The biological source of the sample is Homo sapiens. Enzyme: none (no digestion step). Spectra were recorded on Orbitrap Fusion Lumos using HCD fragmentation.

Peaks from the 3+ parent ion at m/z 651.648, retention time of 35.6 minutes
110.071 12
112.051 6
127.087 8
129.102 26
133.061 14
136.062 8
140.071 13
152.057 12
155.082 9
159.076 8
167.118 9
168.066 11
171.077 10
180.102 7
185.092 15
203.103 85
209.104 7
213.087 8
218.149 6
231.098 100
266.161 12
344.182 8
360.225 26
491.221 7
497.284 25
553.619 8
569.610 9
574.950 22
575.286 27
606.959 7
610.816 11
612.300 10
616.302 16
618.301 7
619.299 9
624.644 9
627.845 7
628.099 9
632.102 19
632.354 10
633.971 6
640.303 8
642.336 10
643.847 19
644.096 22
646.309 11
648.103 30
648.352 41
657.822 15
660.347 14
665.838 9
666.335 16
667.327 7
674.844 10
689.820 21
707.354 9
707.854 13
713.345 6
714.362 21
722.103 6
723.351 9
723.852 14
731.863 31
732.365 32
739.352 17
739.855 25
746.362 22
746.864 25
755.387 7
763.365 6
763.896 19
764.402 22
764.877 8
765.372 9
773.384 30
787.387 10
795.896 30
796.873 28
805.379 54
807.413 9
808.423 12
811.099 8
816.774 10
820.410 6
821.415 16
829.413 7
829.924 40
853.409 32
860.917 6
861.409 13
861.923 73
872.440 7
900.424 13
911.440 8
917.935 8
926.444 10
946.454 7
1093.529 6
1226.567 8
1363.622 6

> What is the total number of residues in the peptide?
Number of residues: 15.

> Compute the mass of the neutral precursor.
Neutral mass: 1951.922 Da; formula: (m/z − 1.00728) × 3.

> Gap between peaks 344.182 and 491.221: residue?
The two peaks differ by 147.039; this matches methionine (M) with oxidation, residue mass 147.035.

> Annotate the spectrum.
133.061 y1
360.225 y3
497.284 y4
660.347 y5
807.413 y6
610.816 y9++
674.844 y10++
731.863 y11++
805.379 y12++
861.923 y13++
574.950 y13+++
926.444 y14++
231.098 b2
344.182 b3
491.221 b4
861.409 b13++
665.838 y10-H2O++
666.335 y10-NH3++
723.351 y11-NH3++
773.384 y12-CH4SO++
796.873 y12-NH3++
829.924 y13-CH4SO++
853.409 y13-NH3++
917.935 y14-NH3++
213.087 b2-H2O
203.103 a2
110.071 H immonium
575.286 y13+++ isotope
723.852 y11-NH3++ isotope
732.365 y11++ isotope

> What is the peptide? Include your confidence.
TEIM(ox)NQREQFYHKVN (0.99)